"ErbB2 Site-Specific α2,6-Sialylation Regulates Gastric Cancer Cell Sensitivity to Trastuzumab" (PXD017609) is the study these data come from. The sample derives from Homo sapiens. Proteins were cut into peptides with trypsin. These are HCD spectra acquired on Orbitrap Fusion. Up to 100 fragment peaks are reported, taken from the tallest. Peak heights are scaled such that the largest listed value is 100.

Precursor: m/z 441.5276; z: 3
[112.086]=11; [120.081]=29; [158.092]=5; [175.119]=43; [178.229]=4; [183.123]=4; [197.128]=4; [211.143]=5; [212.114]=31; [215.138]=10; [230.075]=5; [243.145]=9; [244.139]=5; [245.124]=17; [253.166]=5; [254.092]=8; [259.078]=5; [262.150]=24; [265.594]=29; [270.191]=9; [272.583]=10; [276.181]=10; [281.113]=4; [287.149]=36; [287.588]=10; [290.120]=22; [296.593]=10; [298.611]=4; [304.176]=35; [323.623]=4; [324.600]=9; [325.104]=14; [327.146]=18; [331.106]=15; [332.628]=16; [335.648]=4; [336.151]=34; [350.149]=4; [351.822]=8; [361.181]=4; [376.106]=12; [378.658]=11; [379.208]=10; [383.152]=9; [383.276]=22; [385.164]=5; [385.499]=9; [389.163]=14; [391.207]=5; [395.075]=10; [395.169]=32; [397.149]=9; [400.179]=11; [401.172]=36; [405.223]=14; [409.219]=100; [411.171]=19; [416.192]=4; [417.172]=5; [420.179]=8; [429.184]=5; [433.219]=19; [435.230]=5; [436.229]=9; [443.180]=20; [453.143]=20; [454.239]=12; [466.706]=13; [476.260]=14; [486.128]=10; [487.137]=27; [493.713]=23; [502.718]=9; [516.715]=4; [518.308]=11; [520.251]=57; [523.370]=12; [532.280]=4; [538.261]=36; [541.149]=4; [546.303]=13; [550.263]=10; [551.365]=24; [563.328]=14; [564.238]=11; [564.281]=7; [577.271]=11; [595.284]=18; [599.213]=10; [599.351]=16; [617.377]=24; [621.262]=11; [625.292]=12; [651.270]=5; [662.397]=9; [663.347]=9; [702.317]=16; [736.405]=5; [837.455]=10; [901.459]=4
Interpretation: FRELVSEFSR plus an iron(III) ion in place of three protons (+52.911 Da), site not determined
Chance of being right: 0.90
Other contenders: -
Observed mass: 1321.561 Da
Marked peaks:
  112.086 imm R-NH3
  120.081 imm F
  158.092 y1-NH3
  175.119 y1
  244.139 y2-H2O
  245.124 y2-NH3
  262.150 y2
  276.181 a2
  287.149 b2-NH3
  304.176 b2
  391.207 y3-H2O
  409.219 y3
  486.128 b3
  520.251 y4-H2O
  538.261 y4
  599.213 b4
  625.292 y5